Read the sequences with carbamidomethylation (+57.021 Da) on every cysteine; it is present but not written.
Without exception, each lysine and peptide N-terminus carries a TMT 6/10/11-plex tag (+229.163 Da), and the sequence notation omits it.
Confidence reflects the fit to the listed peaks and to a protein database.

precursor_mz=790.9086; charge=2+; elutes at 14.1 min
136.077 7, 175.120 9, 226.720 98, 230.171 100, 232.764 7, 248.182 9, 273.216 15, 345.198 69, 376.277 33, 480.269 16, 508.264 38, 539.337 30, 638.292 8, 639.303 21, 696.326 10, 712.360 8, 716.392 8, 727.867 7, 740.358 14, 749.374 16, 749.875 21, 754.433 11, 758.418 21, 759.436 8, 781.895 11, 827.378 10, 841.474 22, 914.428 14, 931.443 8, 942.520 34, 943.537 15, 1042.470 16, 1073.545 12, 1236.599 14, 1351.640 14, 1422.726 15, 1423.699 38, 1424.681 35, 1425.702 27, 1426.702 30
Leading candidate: DYMTSSQYK - 0.99
Modified residues: only the fixed ones; Formula: C64[13C]8H111N13[15N]2O22S; Calculated monoisotopic mass: 1579.7958 Da; Mass error: +4.3 ppm; Backbone bonds with an ion: 8 of 8; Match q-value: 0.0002; Protein: (thale cress) hypothetical protein (AXX17_At1g03340, A0A178WEF3); Neutral mass: 1579.803 Da; Stretches of unproven order: none
Identified fragments:
- 230.171: whole tag
- 345.198: b1
- 508.264: b2
- 942.520: y6
- 376.277: y1
- 539.337: y2
- 841.474: y5
- 639.303: b3
- 480.269: a2
- 1042.470: b7
- 943.537: y6 13C
- 740.358: b4
- 914.428: b6
- 1236.599: y8
- 1073.545: y7
- 781.895: p-H2O++
- 754.433: y4
- 827.378: b5
- 712.360: a4
- 136.077: imm Y

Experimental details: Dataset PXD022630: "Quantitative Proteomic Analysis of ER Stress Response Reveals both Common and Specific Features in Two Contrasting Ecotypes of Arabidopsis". The biological material was derived from Arabidopsis thaliana. The sample: material: whole seedlings. The digest was prepared with trypsin. Run on Q Exactive, fragmented with HCD.